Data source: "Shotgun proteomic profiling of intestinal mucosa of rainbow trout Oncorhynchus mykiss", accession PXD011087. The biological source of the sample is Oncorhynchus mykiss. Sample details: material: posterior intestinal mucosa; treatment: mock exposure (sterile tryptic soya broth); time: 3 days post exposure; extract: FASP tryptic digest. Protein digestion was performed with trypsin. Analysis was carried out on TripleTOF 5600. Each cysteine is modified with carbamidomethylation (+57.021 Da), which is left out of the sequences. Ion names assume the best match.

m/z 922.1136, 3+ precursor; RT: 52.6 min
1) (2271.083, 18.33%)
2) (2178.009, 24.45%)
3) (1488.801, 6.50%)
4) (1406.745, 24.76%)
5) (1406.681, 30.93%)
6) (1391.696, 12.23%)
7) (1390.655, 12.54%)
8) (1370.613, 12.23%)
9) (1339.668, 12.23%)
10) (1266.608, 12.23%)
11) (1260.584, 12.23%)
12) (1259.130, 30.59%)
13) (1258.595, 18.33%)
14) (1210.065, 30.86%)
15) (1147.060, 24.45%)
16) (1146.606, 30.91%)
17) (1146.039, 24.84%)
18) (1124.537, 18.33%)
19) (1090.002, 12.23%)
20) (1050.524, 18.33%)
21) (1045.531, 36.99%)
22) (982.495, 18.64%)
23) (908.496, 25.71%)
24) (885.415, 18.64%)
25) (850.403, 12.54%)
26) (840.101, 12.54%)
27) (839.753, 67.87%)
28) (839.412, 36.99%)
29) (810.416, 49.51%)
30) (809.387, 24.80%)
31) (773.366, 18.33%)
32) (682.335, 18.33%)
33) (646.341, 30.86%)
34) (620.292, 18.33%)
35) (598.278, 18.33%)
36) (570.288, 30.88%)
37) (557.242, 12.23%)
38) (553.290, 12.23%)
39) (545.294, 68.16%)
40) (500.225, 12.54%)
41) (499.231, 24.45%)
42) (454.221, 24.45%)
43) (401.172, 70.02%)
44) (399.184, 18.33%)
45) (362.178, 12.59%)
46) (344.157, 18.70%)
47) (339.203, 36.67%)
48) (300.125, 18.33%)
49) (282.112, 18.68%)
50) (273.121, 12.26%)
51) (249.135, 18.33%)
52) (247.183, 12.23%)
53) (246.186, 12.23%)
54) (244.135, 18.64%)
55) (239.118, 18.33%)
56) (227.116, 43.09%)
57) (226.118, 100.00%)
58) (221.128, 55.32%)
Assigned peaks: {"246.19": "y2", "545.29": "y5", "646.34": "y6", "809.39": "y7", "1045.53": "y9", "1406.68": "y12", "2178.01": "y19", "1146.04": "y20++", "1210.07": "y21++", "1258.60": "y22++", "570.29": "b5-NH3", "221.13": "a2", "344.16": "internal SQQ", "399.18": "internal PSDV", "401.17": "internal SQQG"}
Hits: {"TFPQLSQQGAYHPYTHVYTPSDVK": "90%"}
Modifications: none
Formula: C127H182N32O38
Monoisotopic mass: 2763.3293 Da
Precursor error: -3.7 ppm
Explained intensity: 34%
Bonds covered: 10 of 23
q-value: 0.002